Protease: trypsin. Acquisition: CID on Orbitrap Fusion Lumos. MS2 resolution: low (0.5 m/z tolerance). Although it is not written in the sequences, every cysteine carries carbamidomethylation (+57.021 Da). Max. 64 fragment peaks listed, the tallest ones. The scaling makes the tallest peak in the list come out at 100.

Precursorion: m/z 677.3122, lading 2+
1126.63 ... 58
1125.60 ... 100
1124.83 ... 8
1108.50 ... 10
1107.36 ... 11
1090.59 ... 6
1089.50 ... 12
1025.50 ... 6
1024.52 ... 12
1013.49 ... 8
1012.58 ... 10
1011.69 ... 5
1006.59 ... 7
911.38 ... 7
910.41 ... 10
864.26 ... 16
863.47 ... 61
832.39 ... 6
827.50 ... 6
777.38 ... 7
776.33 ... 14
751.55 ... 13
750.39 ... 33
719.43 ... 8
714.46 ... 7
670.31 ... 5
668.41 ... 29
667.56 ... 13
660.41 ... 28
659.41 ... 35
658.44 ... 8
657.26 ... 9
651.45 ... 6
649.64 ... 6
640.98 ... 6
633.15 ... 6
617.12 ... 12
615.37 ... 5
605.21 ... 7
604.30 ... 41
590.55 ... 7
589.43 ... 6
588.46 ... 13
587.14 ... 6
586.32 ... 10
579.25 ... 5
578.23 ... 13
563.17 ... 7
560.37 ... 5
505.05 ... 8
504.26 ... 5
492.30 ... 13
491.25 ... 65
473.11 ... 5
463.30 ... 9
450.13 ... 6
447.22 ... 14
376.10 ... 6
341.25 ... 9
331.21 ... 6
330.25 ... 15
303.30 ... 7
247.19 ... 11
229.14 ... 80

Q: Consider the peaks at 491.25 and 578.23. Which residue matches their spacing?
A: The spacing comes out at 86.98. That corresponds to serine (S), residue mass 87.03.

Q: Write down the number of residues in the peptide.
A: It contains 12 residues.

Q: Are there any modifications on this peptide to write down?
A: Yes, it bears oxidation on M2.

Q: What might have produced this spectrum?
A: VM[Oxidation]PFSTACNTPL (99%)

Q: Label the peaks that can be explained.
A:
y2: 229.14
b2: 247.19
y3: 330.25
a4: 463.30
b4-H2O: 473.11
b4: 491.25
b4 iso1: 492.30
b5-H2O: 560.37
b5: 578.23
b5 iso1: 579.25
y5-H2O: 586.32
y5: 604.30
y5 iso1: 605.21
y6-H2O: 657.26
precursor-H2O 2+: 668.41
b7: 750.39
b7 iso1: 751.55
y7: 776.33
y7 iso1: 777.38
y8: 863.47
b8: 910.41
b8 iso1: 911.38
b9-H2O: 1006.59
b9: 1024.52
b9 iso1: 1025.50
y10-H2O: 1089.50
y10 or b10-H2O: 1107.36
b10: 1125.60
b10 iso1: 1126.63

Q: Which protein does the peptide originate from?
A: Isoleucine--tRNA ligase, cytoplasmic (IARS1, P41252), residues 178 to 189.

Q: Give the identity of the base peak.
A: m/z 1125.60, ion b10, the first 10 residues (VMPFSTACNT), charge 1+.